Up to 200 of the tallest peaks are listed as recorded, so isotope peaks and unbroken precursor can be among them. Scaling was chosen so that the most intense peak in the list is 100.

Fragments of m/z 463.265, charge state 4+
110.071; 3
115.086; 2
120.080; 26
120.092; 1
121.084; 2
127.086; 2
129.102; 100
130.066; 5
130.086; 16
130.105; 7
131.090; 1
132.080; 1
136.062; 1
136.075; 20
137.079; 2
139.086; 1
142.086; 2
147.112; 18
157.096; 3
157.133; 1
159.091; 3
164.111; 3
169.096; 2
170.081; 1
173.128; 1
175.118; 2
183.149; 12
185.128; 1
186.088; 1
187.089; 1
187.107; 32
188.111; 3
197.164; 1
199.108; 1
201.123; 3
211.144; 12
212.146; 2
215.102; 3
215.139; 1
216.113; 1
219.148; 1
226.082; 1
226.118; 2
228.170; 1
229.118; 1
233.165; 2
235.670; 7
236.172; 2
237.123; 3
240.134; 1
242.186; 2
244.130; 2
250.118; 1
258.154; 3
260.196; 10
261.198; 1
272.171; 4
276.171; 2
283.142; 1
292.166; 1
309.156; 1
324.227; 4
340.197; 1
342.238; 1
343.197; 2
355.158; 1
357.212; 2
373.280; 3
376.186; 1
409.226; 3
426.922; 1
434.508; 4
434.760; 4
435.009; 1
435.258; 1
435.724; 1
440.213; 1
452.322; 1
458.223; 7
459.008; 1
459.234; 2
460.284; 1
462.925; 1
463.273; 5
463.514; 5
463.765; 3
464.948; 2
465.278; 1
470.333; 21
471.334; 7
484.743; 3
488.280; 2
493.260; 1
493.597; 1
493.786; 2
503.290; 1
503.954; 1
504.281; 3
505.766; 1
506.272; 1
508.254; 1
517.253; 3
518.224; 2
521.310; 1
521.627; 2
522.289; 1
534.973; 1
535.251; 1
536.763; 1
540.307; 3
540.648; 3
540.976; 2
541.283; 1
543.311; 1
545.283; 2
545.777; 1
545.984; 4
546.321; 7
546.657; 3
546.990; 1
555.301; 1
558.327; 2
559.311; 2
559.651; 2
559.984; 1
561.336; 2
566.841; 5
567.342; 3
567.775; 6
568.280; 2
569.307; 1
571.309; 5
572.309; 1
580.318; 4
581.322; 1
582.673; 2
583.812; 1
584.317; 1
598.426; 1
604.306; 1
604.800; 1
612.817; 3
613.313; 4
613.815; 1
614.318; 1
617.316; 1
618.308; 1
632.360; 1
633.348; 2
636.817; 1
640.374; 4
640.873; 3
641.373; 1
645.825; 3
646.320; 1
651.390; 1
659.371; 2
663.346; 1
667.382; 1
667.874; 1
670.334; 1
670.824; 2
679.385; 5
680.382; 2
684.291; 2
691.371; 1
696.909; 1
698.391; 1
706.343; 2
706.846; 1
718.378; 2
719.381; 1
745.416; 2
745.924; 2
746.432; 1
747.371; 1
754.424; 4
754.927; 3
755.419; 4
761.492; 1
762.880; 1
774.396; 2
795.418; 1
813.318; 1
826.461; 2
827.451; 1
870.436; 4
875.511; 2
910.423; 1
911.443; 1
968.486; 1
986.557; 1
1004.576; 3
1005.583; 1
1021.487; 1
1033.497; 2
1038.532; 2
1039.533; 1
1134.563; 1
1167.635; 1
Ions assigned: 147.11 y1, 260.20 y2, 373.28 y3, 470.33 y4, 235.67 y4++, 598.43 y5, 761.49 y6, 1004.58 y8, 566.84 y9++, 640.37 y10++, 696.91 y11++, 464.95 y11+++, 754.42 y12++, 503.29 y12+++, 545.98 y13+++, 434.51 y14++++, 215.10 b2, 343.20 b3, 458.22 b4, 571.31 b5, 718.38 b6, 545.28 b9++, 493.26 b12+++, 129.10 y1-H2O, 130.09 y1-NH3, 242.19 y2-H2O, 452.32 y4-H2O, 986.56 y8-H2O, 493.79 y8-H2O++, 558.33 y9-NH3++, 745.42 y12-H2O++, 440.21 b4-H2O, 536.76 b9-NH3++, 187.11 a2, 543.31 a5, 459.01 precursor-NH3++++, 183.15 int(PL-CO), 201.12 int(DL-CO), 211.14 int(PL), 228.17 int(VK), 229.12 int(DL), 244.13 int(KD), 276.17 int(FK), 292.17 int(YK), 324.23 int(PLL), 357.21 int(KDL), 376.19 int(DLF), 504.28 int(KDLF), 535.25 int(KENY), 120.08 Imm-F, 136.08 Imm-Y, 121.08 Imm-F 13C, 130.11 y1-H2O 13C, 131.09 y1-NH3 13C, 137.08 Imm-Y 13C, 188.11 a2 13C, 212.15 int(PL) 13C, 236.17 y4++ 13C, 261.20 y2 13C, 434.76 y14++++ 13C, 435.01 y14++++ 13C2, 435.26 y14++++ 13C3, 465.28 y11+++ 13C, 471.33 y4 13C, 493.60 b12+++ 13C, 546.32 y13+++ 13C, 546.66 y13+++ 13C2, 546.99 y13+++ 13C3, 567.34 y9++ 13C, 572.31 b5 13C, 640.87 y10++ 13C, 641.37 y10++ 13C2, 719.38 b6 13C, 754.93 y12++ 13C, 1005.58 y8 13C
Proposed peptide: DVKDLFKENYKPLLK
Reliability: confident
Alternatives: none close
Elemental formula: C87H140N20O24
Calculated mass: 1849.0349 Da
Explained intensity: 66%
Taxon: Homo sapiens
Order taken from the database: E8-N9

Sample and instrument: Taxon: Homo sapiens. Conditions of this sample: material: purified full-length ORF2p protein; treatment: BS3 cross-linker. Proteins were subjected to digestion with trypsin. These are HCD spectra acquired on Orbitrap Exploris 480.